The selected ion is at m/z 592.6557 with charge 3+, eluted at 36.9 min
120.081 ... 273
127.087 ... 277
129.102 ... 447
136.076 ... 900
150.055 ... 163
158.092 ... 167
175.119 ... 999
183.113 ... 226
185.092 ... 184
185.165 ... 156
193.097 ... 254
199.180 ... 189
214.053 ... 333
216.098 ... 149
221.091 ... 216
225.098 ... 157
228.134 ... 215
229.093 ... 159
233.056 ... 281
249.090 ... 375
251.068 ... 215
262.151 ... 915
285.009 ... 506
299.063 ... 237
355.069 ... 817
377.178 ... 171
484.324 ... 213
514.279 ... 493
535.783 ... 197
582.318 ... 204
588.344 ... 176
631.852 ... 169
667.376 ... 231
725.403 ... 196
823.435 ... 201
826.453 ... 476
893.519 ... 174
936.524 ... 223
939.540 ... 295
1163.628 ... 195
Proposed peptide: INNTAVSHLTHSNVIR
Assignment confidence: 0.99
Not ruled out: nothing close
Elemental formula: C75H126N26O24 | Theoretical neutral mass: 1774.9438 Da | Intensity explained: 27% | Protein match: PDZ domain-containing protein (PTSG_01624, F2TYH2) | Position in protein: 304-319 | Order not fixed by the main ion series: I1-N2, N3-T4, S7-H8, S12-I15
Peak annotations: y1-NH3 = 158.09 | y1 = 175.12 | b2 = 228.13 | y10++ = 582.32 | y5 = 588.34 | y11++ = 631.85 | y12++ = 667.38 | y6 = 725.40 | y7 = 826.45 | y8 = 939.54 | y10 = 1163.63

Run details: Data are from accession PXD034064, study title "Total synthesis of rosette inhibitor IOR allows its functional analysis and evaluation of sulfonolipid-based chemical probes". Protein digestion was performed with trypsin.